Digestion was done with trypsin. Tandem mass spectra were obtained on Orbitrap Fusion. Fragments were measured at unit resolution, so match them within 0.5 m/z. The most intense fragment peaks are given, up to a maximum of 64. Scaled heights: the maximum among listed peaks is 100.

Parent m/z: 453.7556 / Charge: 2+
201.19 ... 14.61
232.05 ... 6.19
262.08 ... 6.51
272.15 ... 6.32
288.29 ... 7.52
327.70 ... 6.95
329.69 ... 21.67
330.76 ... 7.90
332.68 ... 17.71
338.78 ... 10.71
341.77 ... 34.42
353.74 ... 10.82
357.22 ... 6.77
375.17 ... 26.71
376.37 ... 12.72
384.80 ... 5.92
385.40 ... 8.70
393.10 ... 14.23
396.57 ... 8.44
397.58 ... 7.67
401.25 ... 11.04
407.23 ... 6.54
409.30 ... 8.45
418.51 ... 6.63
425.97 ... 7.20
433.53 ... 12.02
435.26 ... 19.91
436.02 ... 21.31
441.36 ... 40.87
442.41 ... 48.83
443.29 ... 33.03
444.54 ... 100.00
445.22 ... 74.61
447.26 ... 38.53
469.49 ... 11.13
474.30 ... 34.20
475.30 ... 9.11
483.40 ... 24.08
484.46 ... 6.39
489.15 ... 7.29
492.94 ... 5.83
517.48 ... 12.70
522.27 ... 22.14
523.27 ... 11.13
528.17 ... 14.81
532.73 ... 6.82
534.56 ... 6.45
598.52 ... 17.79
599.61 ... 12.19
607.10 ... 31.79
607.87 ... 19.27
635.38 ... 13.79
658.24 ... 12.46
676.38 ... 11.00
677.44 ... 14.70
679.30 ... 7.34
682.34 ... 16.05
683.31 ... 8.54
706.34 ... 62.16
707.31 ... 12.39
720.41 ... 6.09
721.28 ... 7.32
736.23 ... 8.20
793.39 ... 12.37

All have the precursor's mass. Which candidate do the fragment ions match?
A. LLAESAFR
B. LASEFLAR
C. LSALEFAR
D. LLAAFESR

Select C (LSALEFAR). Totals of matched b and y ions: 3 for A, 5 for B, 11 for C and 3 for D.

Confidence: 99%
Labelled peaks: 444.54 [p-H2O^2], 706.34 [y6], 375.17 [y3-H2O], 522.27 [y4], 201.19 [b2], 393.10 [y3], 635.38 [y5], 707.31 [y6 iso1], 793.39 [y7], 353.74 [y6^2], 385.40 [b4], 357.22 [a4], 272.15 [b3]